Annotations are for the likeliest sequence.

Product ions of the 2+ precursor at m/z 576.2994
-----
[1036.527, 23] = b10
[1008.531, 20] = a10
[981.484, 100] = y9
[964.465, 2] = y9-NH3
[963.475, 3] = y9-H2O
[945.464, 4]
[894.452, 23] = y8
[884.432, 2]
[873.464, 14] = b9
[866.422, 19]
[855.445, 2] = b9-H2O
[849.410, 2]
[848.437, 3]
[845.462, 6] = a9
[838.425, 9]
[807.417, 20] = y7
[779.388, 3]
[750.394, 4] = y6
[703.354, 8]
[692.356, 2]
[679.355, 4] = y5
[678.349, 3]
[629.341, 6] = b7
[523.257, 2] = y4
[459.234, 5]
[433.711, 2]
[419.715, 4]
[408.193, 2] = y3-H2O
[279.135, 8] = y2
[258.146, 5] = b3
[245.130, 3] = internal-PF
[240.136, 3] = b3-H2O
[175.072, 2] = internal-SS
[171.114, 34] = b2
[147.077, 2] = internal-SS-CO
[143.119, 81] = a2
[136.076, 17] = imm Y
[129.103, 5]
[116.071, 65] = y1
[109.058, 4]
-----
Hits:
1. AVSSGARPFYP, 0.99
Modified residues: none | Chemical formula: C53H78N14O15 | Bonds covered: 8 of 10 | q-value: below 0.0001 | Source protein: 7-cyano-7-deazaguanine synthase (queC, A0A8S0XY03) | Protein positions: 227-237 | Precursor neutral mass: 1150.584 Da

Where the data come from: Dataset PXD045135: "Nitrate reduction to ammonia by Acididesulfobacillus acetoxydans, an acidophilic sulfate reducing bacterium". The sample is from Acididesulfobacillus acetoxydans. Experimental condition: strain: DSM 29876; material: cells; medium: anoxic basal medium with glycerol and yeast extract; time: mid-exponential phase; treatment: nitrate as electron acceptor (20 mM nitrate). Proteins were subjected to digestion with trypsin. Fragmentation by HCD; spectra measured on Orbitrap Exploris 480.